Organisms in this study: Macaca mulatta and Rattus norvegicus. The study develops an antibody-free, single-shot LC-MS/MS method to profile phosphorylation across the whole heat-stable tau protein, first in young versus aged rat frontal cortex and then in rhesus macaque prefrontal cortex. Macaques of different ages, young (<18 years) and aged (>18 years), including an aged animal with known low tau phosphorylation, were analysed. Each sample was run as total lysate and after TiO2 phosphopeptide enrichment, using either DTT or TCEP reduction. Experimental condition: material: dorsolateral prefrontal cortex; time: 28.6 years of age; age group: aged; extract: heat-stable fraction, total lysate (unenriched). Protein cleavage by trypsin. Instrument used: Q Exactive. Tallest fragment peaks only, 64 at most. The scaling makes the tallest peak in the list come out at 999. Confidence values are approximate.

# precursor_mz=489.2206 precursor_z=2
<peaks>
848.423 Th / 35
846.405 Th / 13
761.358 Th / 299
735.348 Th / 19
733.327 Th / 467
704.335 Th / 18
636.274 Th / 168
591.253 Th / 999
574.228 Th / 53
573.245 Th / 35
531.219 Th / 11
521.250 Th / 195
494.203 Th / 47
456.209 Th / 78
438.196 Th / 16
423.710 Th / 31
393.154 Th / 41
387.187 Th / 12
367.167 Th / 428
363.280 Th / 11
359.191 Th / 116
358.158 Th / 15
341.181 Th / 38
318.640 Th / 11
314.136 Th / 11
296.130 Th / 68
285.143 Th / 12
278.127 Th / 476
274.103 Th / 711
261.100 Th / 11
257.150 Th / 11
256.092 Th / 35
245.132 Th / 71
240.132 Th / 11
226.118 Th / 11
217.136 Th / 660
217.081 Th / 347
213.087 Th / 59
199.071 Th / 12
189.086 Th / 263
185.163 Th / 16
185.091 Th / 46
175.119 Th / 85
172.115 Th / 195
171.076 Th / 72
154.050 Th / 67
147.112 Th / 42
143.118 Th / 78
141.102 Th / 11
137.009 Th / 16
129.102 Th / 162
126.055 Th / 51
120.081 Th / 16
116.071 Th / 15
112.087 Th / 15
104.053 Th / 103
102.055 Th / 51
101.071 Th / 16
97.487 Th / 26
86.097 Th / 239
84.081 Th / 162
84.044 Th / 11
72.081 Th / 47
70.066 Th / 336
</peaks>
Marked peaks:
  175.119 y(1)
  278.127 y(2)
  494.203 y(4)
  591.253 y(5)
  296.130 y(5)++
  704.335 y(6)
  761.358 y(7)
  217.081 b(2)
  274.103 b(3)
  387.187 b(4)
  261.100 y(2)-NH3
  573.245 y(5)-H2O
  574.228 y(5)-NH3
  199.071 b(2)-H2O
  256.092 b(3)-H2O
  189.086 a(2)
  359.191 a(4)
  185.091 internal-PS
  314.136 internal-PSE
  70.066 Imm-P
  84.044 Imm-E-H2O
  86.097 Imm-L/I
  102.055 Imm-E
  112.087 Imm-R-NH3
Interpretation: SEGLPSECR (0.99)
Theoretical neutral mass: 976.4284 Da
Error: -1.8 ppm
Explained intensity: 55%
Bonds covered: 6 of 8
Residues whose order the peaks leave open: S1-E2, S6-E7